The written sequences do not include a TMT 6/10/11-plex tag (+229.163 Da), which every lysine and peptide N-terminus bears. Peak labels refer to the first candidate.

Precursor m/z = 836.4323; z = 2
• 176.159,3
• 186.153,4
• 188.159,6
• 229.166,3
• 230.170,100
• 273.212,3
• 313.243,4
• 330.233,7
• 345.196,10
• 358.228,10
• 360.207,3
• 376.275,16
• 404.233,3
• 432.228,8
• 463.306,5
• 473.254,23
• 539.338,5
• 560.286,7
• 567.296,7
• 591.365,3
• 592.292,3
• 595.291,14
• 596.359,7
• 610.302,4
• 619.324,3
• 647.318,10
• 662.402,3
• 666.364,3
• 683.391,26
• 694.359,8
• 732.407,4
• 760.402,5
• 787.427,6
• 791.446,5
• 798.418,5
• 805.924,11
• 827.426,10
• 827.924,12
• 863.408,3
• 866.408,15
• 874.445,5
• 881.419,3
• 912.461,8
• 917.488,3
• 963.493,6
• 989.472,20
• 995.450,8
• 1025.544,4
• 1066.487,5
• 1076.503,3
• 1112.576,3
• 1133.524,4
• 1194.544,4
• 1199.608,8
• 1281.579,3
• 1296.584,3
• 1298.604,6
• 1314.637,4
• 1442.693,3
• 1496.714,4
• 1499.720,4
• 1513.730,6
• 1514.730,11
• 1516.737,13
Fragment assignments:
376.275	y1 +K
539.338	y2 +Y
596.359	y3 +G
683.391	y4 +S
798.418	y5 +D
912.461	y6 +N
1025.544	y7 +L
1112.576	y8 +S
1199.608	y9 +S
1314.637	y10 +D
358.228	b1 +Q
473.254	b2 +D
560.286	b3 +S
647.318	b4 +S
760.402	b5 +L
874.445	b6 +N
989.472	b7 +D
1076.503	b8 +S
1133.524	b9 +G
1296.584	b10 +Y
666.364	y4-NH3
330.233	a1
619.324	a4
732.407	a5
827.426	p-H2O++
827.924	p-NH3++
230.170	cleaved tag
Suggested sequence: QDSSLNDSGYK
Probability: 0.99
Modifications: only the fixed ones
Theoretical neutral mass: 1670.8517 Da
Share of listed intensity explained: 60%
Protein match: Protein still life, isoform SIF type 1 (sif, P91621)
Measured neutral mass: 1670.850 Da
Stretches of unproven order: none

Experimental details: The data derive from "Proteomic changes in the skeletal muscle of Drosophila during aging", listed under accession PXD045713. The sample was obtained from Drosophila melanogaster. Experimental condition: run type: fraction series; strain: w1118; material: thorax (skeletal muscle), male; mixed conditions: age 1 week and 8 weeks; fraction: 4. The proteins underwent trypsin digestion. Instrument: Orbitrap Fusion, HCD.